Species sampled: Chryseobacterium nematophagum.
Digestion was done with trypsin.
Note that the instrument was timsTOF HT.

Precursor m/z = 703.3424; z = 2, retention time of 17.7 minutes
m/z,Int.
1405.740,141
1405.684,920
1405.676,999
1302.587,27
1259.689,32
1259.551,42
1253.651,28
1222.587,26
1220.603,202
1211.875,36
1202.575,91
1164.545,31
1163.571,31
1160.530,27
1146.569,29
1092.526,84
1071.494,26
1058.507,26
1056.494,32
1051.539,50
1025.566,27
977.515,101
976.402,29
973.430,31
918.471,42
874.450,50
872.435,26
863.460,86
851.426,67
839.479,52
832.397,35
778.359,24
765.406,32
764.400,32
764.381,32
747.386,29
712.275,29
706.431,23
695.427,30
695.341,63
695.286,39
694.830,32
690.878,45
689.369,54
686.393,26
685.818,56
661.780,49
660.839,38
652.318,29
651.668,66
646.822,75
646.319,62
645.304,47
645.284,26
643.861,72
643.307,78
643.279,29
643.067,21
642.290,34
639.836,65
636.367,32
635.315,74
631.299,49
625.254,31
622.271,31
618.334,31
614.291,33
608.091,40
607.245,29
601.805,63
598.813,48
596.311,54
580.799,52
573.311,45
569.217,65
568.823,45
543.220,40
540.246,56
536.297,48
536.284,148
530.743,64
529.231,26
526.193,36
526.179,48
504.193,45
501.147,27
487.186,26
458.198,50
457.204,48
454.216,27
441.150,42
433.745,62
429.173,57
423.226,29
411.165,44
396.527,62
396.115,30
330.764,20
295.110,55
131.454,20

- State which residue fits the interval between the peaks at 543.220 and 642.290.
  The gap comes to 99.070. The residue that fits is valine (V), residue mass 99.068.

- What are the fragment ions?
  536.284 y4; 764.400 y6; 863.460 y7; 977.515 y8; 1092.526 y9; 1163.571 y10; 1220.603 y11; 646.319 y12++; 429.173 b5; 543.220 b6; 642.290 b7; 1259.551 b12; 618.334 y5-NH3; 423.226 y7-H2O++; 1146.569 y10-NH3; 1202.575 y11-H2O; 601.805 y11-H2O++; 411.165 b5-H2O; 526.193 b6-NH3; 625.254 b7-NH3; 614.291 a7; 694.830 parent-NH3++; 1405.676 parent; 646.822 y12++ iso1; 765.406 y6 iso1

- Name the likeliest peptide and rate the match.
  NAGADNVEVC[Carbamidomethyl]KTK
Estimated confidence: very strong, 99%
Close rivals: none found